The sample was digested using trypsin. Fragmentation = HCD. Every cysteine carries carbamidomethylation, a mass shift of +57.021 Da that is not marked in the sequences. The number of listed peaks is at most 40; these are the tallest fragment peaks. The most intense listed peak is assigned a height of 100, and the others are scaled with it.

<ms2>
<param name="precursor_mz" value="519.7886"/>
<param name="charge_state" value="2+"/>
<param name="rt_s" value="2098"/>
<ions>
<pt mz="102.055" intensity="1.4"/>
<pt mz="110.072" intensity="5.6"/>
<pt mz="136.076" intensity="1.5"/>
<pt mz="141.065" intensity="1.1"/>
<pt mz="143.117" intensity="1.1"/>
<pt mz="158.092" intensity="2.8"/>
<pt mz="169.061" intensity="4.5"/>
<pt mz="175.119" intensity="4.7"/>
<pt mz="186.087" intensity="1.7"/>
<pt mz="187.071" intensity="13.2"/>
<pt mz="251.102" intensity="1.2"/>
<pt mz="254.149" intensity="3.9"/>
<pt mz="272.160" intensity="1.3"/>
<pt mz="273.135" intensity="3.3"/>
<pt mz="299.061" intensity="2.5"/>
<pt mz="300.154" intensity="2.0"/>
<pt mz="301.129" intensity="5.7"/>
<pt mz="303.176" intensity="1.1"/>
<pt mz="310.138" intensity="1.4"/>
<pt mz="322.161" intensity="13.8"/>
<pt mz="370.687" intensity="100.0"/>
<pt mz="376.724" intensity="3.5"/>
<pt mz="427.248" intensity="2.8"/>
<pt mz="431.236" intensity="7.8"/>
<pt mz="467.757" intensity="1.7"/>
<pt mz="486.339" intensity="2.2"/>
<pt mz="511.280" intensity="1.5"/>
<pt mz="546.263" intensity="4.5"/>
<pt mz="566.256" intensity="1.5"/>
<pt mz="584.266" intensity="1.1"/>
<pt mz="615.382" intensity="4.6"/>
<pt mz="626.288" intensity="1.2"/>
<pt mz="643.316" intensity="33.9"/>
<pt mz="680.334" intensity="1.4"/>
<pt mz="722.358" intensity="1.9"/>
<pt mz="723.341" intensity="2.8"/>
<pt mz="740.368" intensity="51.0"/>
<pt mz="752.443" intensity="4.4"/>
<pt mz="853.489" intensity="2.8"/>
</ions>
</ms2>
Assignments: 175.119 -> y1 +R, 486.339 -> y4 +LVV, 615.382 -> y5 +E, 752.443 -> y6 +H, 376.724 -> y6++, 853.489 -> y7 +T, 427.248 -> y7++, 186.087 -> b2 +NA, 169.061 -> b2-NH3, 158.092 -> a2, 102.055 -> imm E, 110.072 -> imm H
Proposed sequence: NATHELVVR
Match confidence: high
Runners-up: nothing close
Theoretical neutral mass: 1037.5618 Da | Intensity explained: 13% | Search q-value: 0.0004 | Order not shown by the fragments: N1-A2, L6-V8